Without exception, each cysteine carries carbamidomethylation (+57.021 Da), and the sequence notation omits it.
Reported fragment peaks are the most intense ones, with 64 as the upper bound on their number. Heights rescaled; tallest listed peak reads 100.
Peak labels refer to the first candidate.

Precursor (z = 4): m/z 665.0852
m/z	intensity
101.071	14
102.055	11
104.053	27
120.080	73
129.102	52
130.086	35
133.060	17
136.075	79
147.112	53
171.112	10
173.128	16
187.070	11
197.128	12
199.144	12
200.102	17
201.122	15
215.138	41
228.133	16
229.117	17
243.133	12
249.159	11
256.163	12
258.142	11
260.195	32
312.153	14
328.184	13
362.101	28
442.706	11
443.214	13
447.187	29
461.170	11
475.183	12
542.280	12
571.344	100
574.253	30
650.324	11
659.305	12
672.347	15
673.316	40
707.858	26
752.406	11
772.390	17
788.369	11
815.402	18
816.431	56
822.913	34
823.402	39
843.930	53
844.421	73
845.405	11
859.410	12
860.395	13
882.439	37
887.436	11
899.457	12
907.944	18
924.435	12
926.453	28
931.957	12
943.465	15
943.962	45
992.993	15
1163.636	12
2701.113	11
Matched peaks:
  147.112 y1 +K
  260.195 y2 +I
  571.344 y5 +PDV
  887.436 y8 +SND
  672.347 y12++
  707.858 y13++ +A
  815.402 y15++ +SQ
  843.930 y16++ +G
  907.944 y17++ +Q
  943.465 y18++ +A
  992.993 y19++ +V
  362.101 b3 +MDD
  475.183 b4 +I
  574.253 b5 +V
  673.316 b6 +V
  772.390 b7 +V
  129.102 y1-H2O
  130.086 y1-NH3
  899.457 y17-NH3++
  447.187 a4
  312.153 int. PDV
  328.184 int. DIV
  443.214 int. DDIV
  101.071 immonium Q
  104.053 immonium M
Leading candidate: MDDIVVVAQGSQASRNVSNDPDVIK
Estimated probability: 99%
Modified residues: none
Formula: C110H185N33O41S
Mass error: -0.4 ppm
Matched intensity: 44%
Protein match: BLOC-1-related complex subunit 5 (BORCS5, Q969J3)
Location: 31-55
Organism: Homo sapiens
Precursor neutral mass: 2656.312 Da
Order not fixed by the main ion series: M1-D3, S11-Q12, S14-V17, S18-D20, P21-V23

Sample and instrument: The sample under study is from Homo sapiens. Conditions of this sample: material: colorectal tissue, microdissected cells (FFPE); clinical group: normal mucosa. Digestion: trypsin. Fragmentation was carried out by HCD.